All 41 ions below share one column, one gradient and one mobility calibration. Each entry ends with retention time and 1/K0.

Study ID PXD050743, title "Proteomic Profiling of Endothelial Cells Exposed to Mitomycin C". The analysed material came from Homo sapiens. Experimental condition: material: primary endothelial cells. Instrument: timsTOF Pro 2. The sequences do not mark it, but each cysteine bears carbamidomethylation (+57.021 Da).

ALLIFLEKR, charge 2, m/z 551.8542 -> 1/K0 0.890, RT 42.4 min
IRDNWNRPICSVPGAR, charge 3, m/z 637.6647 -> 1/K0 0.847, RT 19.8 min
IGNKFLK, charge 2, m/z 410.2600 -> 1/K0 0.783, RT 11.7 min
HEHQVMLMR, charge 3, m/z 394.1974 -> 1/K0 0.760, RT 11.2 min
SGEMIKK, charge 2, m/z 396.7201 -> 1/K0 0.736, RT 5.9 min
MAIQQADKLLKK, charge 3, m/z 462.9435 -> 1/K0 0.731, RT 20.5 min
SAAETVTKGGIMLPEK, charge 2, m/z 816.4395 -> 1/K0 1.060, RT 24.0 min
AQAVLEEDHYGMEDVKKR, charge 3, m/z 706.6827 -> 1/K0 0.915, RT 15.8 min
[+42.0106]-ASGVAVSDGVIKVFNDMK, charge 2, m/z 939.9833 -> 1/K0 1.220, RT 56.2 min
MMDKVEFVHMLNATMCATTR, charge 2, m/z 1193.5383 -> 1/K0 1.306, RT 49.2 min
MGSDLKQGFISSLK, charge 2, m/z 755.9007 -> 1/K0 1.028, RT 31.6 min
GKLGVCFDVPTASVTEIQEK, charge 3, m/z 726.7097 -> 1/K0 0.889, RT 42.5 min
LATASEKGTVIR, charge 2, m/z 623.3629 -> 1/K0 0.946, RT 10.6 min
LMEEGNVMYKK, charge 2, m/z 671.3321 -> 1/K0 0.985, RT 14.8 min
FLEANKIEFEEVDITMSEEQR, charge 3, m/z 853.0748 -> 1/K0 1.053, RT 48.2 min
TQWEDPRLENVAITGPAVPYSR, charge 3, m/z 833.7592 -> 1/K0 0.931, RT 43.0 min
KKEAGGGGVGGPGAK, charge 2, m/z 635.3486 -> 1/K0 0.865, RT 2.7 min
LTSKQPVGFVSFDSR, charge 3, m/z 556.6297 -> 1/K0 0.746, RT 30.2 min
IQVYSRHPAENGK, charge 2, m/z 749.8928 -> 1/K0 1.000, RT 7.8 min
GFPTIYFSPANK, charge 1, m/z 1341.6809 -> 1/K0 1.551, RT 44.2 min
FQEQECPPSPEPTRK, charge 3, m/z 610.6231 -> 1/K0 0.799, RT 11.7 min
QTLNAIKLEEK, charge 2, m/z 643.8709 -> 1/K0 0.998, RT 19.1 min
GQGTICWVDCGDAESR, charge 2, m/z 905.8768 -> 1/K0 1.039, RT 25.7 min
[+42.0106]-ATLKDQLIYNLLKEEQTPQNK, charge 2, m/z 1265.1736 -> 1/K0 1.323, RT 53.9 min
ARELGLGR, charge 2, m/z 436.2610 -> 1/K0 0.790, RT 10.4 min
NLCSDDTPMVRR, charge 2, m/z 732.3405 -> 1/K0 0.968, RT 13.7 min
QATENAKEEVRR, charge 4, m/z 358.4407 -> 1/K0 0.707, RT 5.9 min
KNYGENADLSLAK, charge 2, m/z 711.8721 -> 1/K0 0.977, RT 15.5 min
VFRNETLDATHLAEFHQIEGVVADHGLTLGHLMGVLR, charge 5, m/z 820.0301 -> 1/K0 1.027, RT 59.4 min
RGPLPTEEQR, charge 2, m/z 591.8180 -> 1/K0 0.875, RT 9.3 min
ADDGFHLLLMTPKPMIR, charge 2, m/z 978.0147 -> 1/K0 1.210, RT 51.3 min
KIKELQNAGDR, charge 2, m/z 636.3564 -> 1/K0 0.924, RT 7.0 min
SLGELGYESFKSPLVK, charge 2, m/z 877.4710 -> 1/K0 1.126, RT 41.5 min
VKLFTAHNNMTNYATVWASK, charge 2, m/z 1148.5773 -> 1/K0 1.235, RT 36.7 min
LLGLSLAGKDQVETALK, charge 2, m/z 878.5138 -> 1/K0 1.172, RT 43.5 min
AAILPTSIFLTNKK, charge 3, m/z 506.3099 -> 1/K0 0.835, RT 47.1 min
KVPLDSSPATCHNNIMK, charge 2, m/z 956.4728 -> 1/K0 1.085, RT 16.3 min
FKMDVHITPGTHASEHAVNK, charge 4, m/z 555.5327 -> 1/K0 0.858, RT 17.5 min
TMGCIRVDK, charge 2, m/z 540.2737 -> 1/K0 0.853, RT 11.6 min
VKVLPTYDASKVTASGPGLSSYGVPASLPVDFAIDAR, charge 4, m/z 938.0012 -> 1/K0 1.075, RT 56.0 min
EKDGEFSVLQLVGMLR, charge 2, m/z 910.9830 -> 1/K0 1.107, RT 61.2 min